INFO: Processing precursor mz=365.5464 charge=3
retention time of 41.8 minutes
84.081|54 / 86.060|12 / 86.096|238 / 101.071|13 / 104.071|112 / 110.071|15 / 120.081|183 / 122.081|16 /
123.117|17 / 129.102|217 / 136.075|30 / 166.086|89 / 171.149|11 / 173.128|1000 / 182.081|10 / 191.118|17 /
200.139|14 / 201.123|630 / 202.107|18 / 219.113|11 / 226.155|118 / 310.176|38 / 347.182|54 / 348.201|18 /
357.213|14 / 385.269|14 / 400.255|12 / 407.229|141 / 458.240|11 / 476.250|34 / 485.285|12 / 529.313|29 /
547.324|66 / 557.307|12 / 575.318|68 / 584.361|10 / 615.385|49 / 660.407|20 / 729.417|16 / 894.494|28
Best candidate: FAKEVLPKY
Confidence: 99%
Error: +0.2 ppm
Explained intensity: 27%
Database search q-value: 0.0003
Organism: Homo sapiens
Fragment ions:
84.081|54 = immonium K-17 / 86.060|12 = ? / 86.096|238 = immonium L/I / 101.071|13 = ? / 104.071|112 = ? / 110.071|15 = ? / 120.081|183 = immonium F / 122.081|16 = ? /
123.117|17 = ? / 129.102|217 = ? / 136.075|30 = immonium Y / 166.086|89 = ? / 171.149|11 = ? / 173.128|1000 = ? / 182.081|10 = y1 / 191.118|17 = a2 /
200.139|14 = ? / 201.123|630 = ? / 202.107|18 = ? / 219.113|11 = b2 / 226.155|118 = ? / 310.176|38 = y2 / 347.182|54 = ? / 348.201|18 = ? /
357.213|14 = KEV internal / 385.269|14 = ? / 400.255|12 = ? / 407.229|141 = y3 / 458.240|11 = b4-18 / 476.250|34 = b4 / 485.285|12 = ? / 529.313|29 = ? /
547.324|66 = a5 / 557.307|12 = b5-18 / 575.318|68 = b5 / 584.361|10 = ? / 615.385|49 = ? / 660.407|20 = ? / 729.417|16 = ? / 894.494|28 = ?

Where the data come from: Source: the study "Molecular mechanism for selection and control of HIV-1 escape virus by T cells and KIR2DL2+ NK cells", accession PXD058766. The study covers Homo sapiens and Human immunodeficiency virus 1. Experimental condition: strain: CD4.221-C*12:02; material: B lymphoblastoid cells; treatment: HIV-1 NL4-3 PolV472A infection; genotype: virus Pol V472A mutant; time: 3 days post infection; extract: HLA class I peptides (W6/32 immunoprecipitation); fraction: even fraction pool. Peptides analyzed as is, no protease digest. MS/MS acquired on Q Exactive HF.